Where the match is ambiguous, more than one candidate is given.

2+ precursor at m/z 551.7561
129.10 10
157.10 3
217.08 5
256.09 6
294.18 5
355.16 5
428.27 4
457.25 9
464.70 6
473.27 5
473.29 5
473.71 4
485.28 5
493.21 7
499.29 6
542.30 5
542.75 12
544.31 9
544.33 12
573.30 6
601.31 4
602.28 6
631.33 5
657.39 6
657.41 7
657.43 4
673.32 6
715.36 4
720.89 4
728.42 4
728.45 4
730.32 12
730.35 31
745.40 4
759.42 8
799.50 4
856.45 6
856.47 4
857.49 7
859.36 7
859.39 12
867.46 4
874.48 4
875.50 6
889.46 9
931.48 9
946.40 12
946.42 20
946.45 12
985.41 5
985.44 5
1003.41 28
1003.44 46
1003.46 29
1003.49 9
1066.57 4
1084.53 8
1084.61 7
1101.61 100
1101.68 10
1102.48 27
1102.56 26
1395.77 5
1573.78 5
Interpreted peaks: 129.10 a2, 157.10 b2, 294.18 y2, 355.16 b4-H2O, 457.25 y3, 464.70 y8-H2O^2+, 473.71 y8^2+, 493.21 y9-H2O^2+, 542.75 prec-H2O^2+, 673.32 y5, 730.35 y6, 859.39 y7, 946.42 y8, 985.41 y9-H2O, 1003.44 y9
Best candidate: VGSEGSEYFK (confidence 99%)
Mods: none
Share of listed intensity explained: 27%
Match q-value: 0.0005
Stretches of unproven order: S6-E7, F9-K10

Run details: The proteins were cleaved with trypsin. Instrument used: Q Exactive HF.